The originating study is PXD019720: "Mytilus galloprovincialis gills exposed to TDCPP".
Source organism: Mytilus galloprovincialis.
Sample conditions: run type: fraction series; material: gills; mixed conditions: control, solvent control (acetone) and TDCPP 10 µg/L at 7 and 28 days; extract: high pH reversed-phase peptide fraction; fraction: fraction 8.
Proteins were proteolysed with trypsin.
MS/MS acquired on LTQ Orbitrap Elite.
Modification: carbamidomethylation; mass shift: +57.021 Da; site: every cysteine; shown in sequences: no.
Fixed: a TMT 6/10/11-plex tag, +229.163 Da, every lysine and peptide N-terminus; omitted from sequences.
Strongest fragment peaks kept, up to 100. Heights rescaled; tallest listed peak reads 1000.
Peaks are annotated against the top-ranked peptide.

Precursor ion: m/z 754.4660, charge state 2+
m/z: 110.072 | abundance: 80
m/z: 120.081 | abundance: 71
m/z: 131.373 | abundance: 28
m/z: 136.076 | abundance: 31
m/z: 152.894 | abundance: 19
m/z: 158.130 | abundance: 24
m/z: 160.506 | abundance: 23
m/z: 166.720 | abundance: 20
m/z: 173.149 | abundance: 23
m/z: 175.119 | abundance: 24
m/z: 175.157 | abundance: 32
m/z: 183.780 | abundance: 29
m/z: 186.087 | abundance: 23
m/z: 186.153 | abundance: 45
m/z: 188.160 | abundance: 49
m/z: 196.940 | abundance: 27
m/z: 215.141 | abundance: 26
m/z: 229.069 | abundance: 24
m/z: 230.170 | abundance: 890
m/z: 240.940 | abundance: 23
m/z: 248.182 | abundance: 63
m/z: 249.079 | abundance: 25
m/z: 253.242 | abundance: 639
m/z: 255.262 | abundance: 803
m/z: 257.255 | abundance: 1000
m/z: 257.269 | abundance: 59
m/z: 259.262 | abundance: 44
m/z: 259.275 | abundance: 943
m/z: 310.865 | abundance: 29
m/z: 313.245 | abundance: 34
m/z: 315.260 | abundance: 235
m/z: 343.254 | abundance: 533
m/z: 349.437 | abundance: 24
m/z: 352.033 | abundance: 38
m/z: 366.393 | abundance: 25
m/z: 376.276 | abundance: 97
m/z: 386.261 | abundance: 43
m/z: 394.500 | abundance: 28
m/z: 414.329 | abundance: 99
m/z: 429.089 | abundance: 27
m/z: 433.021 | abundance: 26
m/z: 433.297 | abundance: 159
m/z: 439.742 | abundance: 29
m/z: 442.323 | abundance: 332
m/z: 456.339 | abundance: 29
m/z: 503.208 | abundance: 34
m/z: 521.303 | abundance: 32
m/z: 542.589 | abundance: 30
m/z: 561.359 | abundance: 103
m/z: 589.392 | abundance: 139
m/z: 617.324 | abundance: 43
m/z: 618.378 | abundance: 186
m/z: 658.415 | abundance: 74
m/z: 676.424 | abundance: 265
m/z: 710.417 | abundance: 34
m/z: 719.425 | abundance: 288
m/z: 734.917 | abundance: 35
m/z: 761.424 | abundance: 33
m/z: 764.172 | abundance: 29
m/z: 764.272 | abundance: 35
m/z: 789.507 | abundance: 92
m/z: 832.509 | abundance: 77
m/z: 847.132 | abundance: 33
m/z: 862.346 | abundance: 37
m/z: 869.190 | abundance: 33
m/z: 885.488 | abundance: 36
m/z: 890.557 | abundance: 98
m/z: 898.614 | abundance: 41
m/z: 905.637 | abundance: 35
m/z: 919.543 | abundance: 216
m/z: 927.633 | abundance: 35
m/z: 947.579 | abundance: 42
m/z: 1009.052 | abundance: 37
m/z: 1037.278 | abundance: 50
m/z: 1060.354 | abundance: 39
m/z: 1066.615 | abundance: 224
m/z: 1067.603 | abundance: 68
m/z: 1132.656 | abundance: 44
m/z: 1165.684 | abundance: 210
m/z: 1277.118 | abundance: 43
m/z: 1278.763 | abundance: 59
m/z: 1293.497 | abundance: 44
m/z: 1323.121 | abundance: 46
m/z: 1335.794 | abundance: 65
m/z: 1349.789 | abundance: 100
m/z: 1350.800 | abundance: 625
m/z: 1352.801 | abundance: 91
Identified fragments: y1+ +K = 376.28 | y2+ +G = 433.30 | y3+ +Q = 561.36 | y4+ +G = 618.38 | y5+ +T = 719.43 | y6+ +L = 832.51 | y7+ +S = 919.54 | y8+ +F = 1066.62 | y9+ +V = 1165.68 | b1+ +L = 343.25 | b2+ +V = 442.32 | b3+ +F = 589.39 | b4+ +S = 676.42 | b5+ +L = 789.51 | b6+ +T = 890.56 | b7+ +G = 947.58 | b9+ +QG = 1132.66 | b4-H2O+ = 658.42 | a1+ = 315.26 | a2+ = 414.33 | imm(F) = 120.08 | tag ion = 230.17
Proposed peptide: LVFSLTGQGK
Match probability: 99%
PTMs: only the fixed ones
Calculated monoisotopic mass: 1506.9176 Da
Precursor mass error: -0.1 ppm
Bond coverage: 9 of 9
Protein: Protocadherin Fat 4 (MGAL_10B068602, A0A8B6FW24)
Protein positions: 75-84
Organism: Mytilus galloprovincialis
Precursor neutral mass: 1506.917 Da